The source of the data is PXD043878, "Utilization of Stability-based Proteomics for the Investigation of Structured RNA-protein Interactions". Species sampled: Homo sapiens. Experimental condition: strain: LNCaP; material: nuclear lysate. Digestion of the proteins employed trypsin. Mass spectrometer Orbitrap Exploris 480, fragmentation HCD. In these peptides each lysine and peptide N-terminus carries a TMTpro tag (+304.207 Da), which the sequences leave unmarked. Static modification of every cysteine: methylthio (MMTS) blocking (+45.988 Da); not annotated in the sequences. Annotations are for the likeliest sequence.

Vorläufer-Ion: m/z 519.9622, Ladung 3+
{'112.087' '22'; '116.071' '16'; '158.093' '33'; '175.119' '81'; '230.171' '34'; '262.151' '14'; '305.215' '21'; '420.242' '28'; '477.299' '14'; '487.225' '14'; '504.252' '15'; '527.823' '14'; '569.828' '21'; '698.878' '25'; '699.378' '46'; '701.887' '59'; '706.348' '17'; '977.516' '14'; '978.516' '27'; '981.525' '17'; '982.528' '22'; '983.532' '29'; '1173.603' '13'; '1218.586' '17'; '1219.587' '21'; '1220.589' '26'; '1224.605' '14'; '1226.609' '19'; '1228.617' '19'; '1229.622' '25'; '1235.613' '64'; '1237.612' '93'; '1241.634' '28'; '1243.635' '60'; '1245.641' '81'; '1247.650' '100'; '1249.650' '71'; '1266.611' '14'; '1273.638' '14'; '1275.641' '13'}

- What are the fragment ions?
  {"175.119": "y1", "262.151": "y2", "504.252": "y4", "706.348": "y6", "569.828": "y7++", "420.242": "b1", "477.299": "b3++", "527.823": "b4++", "158.093": "y1-NH3", "487.225": "y4-NH3", "112.087": "R-NH3 immonium", "305.215": "intact tag"}

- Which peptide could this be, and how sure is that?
  DKTTNQSR 99%